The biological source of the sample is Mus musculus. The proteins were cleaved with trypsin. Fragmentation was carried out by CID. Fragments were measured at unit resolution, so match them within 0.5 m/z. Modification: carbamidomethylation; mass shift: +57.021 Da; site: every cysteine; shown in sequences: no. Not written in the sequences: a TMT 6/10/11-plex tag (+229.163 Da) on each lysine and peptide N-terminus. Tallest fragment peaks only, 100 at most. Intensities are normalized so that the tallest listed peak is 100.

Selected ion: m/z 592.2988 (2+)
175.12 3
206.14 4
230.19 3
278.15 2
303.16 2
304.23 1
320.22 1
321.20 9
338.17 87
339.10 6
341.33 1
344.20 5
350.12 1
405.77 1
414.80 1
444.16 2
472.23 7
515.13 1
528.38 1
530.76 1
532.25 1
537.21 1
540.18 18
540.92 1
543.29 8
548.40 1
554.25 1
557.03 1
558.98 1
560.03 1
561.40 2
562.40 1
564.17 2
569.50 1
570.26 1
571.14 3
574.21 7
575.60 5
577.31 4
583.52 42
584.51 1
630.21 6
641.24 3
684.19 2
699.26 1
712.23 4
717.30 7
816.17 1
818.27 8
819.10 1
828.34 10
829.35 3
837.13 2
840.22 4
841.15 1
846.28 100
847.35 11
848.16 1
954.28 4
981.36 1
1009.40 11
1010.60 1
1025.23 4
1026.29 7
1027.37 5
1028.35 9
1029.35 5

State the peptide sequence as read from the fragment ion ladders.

The 2+ precursor ion, m/z 592.2988, has neutral mass 1182.583 Da.

Series: y; read from: C-terminus; start: water plus a proton (19.018):
y1 175.12: +156.10 = R
y2 338.17: +163.05 = Y
y? 641.24: +303.07 = possibly F + R, or M(+15.99) + R
y? 712.23: +70.99 = A
y? 840.22: +127.99 = Q
Whole peptide (MH+) minus the last y ion: 343.37 = N with the terminal +229.16

b ions read from the N-terminal end; the starting point is a proton (1.007):
b1 344.20: +343.19 = N with the terminal +229.16
b2 472.23: +128.03 = Q
b3 543.29: +71.06 = A
b4 630.21: +86.92 = S
b5 717.30: +87.09 = S
b6 846.28: +128.98 = E
b7 1009.40: +163.12 = Y
Beyond the last b ion, up to the whole peptide (MH+, less water): 156.18 = R

Sequence matched: NQASSEYR (theoretical mass 1182.583 Da).

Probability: 0.99
Peak annotations: 175.12: y1; 338.17: y2; 641.24: y5; 712.23: y6; 840.22: y7; 344.20: b1; 472.23: b2; 543.29: b3; 630.21: b4; 717.30: b5; 846.28: b6; 1009.40: b7; 828.34: b6-H2O; 818.27: a6; 321.20: y5++ or y2-NH3; 583.52: precursor-H2O++; 841.15: y7 isotope; 847.35: b6 isotope